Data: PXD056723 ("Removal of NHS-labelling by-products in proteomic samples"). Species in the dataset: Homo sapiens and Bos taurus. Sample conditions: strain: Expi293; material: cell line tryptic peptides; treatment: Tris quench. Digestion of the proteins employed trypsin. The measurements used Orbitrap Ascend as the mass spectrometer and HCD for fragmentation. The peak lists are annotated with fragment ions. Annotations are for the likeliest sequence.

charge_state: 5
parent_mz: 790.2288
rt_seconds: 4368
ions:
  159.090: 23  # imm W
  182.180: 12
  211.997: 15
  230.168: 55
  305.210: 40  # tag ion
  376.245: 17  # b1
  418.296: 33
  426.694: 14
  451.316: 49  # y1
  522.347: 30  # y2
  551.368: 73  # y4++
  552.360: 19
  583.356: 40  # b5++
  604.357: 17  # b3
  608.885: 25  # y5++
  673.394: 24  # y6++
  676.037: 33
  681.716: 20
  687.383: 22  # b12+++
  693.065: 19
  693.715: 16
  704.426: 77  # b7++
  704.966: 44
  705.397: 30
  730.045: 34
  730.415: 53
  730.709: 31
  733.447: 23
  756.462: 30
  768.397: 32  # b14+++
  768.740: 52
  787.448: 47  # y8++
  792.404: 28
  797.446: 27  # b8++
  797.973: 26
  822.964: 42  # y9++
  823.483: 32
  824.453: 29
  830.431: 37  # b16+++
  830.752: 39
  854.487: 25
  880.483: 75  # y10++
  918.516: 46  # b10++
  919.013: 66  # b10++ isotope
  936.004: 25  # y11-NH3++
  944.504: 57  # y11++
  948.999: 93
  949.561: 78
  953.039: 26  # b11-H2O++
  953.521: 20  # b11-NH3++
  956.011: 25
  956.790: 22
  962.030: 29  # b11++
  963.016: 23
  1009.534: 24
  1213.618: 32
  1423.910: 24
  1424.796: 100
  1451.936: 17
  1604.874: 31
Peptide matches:
#1 (+304.21)-AVEEK(+304.21)IEWLESHQDADIEDFK(+304.21)AK(+304.21) (prob. 99%)
Mods: a TMTpro tag on the N-terminus, a TMTpro tag on K5, a TMTpro tag on K21 and a TMTpro tag on K23; Theoretical neutral mass: 3946.1470 Da; Error: -10.0 ppm; Share of listed intensity explained: 45%; Measured neutral mass: 3946.108 Da; Order not shown by the fragments: V2-E3, E4-K5, I6-E7, L9-E10, F20-K21